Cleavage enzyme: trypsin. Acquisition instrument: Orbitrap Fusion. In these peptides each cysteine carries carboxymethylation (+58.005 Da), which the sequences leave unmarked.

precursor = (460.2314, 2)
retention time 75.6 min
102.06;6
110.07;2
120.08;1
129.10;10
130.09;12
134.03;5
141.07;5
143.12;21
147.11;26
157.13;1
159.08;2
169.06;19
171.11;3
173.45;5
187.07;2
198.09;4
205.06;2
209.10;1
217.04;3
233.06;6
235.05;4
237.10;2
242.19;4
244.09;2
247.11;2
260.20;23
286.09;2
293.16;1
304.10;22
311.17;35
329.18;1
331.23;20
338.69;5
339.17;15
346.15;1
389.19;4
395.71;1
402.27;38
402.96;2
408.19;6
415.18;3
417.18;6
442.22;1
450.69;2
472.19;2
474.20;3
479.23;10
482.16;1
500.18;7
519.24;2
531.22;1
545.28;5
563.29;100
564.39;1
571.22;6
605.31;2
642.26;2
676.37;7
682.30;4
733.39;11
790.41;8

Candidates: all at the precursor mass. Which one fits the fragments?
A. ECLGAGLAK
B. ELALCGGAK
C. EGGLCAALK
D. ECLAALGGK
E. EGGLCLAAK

Best fit: C
The b and y ion matches total 4 for A, 5 for B, 12 for C, 3 for D and 10 for E.

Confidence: secure
Assignments:
mz,ion
102.06,a1
129.10,y1-H2O
130.09,y1-NH3
143.12,int(GL-CO)
147.11,y1
159.08,a2
169.06,b2-H2O
171.11,int(GL)
187.07,b2
205.06,int(CA-CO)
233.06,int(CA)
242.19,y2-H2O
244.09,b3
260.20,y2
304.10,int(CAA)
331.23,y3
338.69,y6²⁺
339.17,b4-H2O
346.15,int(LCA)
395.71,y8²⁺
402.27,y4
417.18,int(LCAA)
500.18,b5-H2O
563.29,y5
571.22,b6-H2O
642.26,b7-H2O
676.37,y6
733.39,y7
790.41,y8